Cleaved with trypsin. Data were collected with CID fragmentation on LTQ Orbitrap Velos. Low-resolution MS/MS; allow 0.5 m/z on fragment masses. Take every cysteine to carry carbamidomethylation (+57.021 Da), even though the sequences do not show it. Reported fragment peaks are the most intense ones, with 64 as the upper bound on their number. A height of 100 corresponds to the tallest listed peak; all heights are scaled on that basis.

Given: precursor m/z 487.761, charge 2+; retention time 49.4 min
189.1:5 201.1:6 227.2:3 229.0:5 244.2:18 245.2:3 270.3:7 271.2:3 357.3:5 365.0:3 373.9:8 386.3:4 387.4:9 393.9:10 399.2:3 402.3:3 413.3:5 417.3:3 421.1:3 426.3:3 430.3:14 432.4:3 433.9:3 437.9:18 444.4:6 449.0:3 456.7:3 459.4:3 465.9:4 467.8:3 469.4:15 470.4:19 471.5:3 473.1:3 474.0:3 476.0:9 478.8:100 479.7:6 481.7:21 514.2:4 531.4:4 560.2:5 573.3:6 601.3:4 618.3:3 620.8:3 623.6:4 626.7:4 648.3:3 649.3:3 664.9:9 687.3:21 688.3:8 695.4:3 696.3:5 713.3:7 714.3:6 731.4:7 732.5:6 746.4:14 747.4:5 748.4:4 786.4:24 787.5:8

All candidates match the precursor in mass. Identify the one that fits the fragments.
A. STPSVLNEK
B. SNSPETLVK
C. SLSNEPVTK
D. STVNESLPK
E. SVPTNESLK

(D)
Matched b and y fragment ions: 4 for A, 3 for B, 7 for C, 12 for D and 2 for E.

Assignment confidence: 0.99
Marked peaks: 189.1 (b2), 227.2 (y2-17), 244.2 (y2), 270.3 (b3-18), 357.3 (y3), 393.9 (y7^2), 402.3 (b4), 426.3 (y4-18), 478.8 (prec-18^2), 514.2 (b5-17), 531.4 (b5), 573.3 (y5), 601.3 (b6-17), 618.3 (b6), 687.3 (y6), 688.3 (y6 iso1), 713.3 (b7-18), 731.4 (b7), 786.4 (y7), 787.5 (y7 iso1)